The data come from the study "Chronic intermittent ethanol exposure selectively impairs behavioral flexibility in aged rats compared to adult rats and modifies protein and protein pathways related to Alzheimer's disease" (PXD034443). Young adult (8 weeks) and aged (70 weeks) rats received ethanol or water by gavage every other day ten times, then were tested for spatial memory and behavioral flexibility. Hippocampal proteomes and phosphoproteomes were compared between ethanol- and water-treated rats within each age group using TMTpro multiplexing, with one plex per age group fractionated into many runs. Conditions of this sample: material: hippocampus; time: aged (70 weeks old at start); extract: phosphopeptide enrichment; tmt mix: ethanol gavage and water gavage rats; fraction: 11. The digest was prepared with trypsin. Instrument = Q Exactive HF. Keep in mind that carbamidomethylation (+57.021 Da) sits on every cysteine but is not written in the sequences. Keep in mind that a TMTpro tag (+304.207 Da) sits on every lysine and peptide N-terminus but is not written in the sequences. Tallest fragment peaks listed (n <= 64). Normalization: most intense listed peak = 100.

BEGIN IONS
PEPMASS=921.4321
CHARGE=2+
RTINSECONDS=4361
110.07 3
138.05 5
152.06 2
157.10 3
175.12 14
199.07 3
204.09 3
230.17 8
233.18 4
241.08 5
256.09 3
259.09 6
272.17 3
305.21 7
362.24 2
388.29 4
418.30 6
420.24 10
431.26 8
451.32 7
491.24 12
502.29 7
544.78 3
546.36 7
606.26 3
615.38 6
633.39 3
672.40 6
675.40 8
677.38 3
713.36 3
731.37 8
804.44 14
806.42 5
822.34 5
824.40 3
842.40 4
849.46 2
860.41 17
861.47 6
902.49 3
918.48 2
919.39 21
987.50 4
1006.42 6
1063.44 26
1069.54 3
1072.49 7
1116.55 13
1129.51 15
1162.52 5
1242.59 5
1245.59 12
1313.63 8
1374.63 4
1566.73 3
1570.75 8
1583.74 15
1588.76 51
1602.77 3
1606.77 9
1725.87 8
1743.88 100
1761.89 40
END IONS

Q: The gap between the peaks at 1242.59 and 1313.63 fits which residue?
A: The distance between the peaks is 71.04, which fits the residue mass of alanine (A), 71.04.

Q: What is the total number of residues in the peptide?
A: The peptide is 15 residues long.

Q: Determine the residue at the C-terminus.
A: Arginine (R)

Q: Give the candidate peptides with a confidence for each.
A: GS[Phospho]ALGPDEAGGELER (99%)

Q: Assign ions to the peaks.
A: 175.12 [y1], 305.21 [whole tag], 362.24 [b1], 431.26 [b2-H3PO4], 502.29 [b3-H3PO4], 615.38 [b4-H3PO4], 672.40 [b5-H3PO4], 713.36 [b4], 731.37 [y7], 842.40 [y8-H2O], 860.41 [y8], 1072.49 [y10], 1129.51 [y11], 1242.59 [y12], 1313.63 [y13]